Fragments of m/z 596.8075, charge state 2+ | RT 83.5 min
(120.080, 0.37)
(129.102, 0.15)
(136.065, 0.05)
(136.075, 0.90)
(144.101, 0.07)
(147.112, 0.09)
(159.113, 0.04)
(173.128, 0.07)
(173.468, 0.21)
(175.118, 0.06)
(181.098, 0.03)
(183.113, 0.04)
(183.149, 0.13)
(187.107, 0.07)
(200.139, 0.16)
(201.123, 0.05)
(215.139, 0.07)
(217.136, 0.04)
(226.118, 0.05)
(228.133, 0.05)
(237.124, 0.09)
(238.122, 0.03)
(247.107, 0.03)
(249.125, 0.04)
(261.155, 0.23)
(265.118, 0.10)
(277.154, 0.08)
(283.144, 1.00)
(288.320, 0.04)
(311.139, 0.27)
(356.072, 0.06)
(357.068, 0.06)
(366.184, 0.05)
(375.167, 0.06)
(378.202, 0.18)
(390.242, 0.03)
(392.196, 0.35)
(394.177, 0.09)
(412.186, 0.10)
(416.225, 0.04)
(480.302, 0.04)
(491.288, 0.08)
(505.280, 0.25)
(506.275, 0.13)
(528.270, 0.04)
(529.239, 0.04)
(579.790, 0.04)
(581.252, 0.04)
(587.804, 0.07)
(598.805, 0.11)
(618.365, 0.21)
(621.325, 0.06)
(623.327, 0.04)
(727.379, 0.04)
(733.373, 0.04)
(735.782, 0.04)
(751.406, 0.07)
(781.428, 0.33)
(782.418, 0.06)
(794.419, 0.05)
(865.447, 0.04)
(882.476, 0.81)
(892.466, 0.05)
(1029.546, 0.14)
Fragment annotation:
  120.080 immonium F
  129.102 y1-H2O+
  136.075 immonium Y
  147.112 y1+
  237.124 int TY-CO
  247.107 int TY-H2O
  249.125 int FT
  261.155 y2+
  265.118 int TY
  277.154 int YL
  283.144 a2+
  311.139 b2+
  375.167 y3-NH3+
  378.202 int TYL
  390.242 int YLI
  392.196 y3+
  394.177 b3-H2O+
  412.186 b3+
  491.288 int TYLI
  505.280 y4+
  506.275 y8-H2O++
  587.804 precursor-H2O++
  618.365 y5+
  781.428 y6+
  865.447 y7-NH3+
  882.476 y7+
  1029.546 y8+
Call: YFTYLIMNK - 99%
Modified residues: none; Chemical formula: C58H85N11O14S; Precursor mass error: +0.5 ppm; Share of listed intensity explained: 73%; Observed mass: 1191.600 Da; Residues whose order the peaks leave open: none

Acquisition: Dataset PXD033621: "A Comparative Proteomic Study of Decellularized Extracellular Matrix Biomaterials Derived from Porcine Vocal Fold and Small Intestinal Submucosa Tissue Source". Sampled organism(s): Sus scrofa. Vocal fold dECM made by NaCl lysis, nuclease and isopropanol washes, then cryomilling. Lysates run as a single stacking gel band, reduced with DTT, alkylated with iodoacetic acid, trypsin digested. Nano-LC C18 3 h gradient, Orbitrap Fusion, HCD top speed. The sample: material: vocal fold; treatment: native (not decellularized). The proteins had been digested by trypsin. Instrument = Orbitrap Fusion.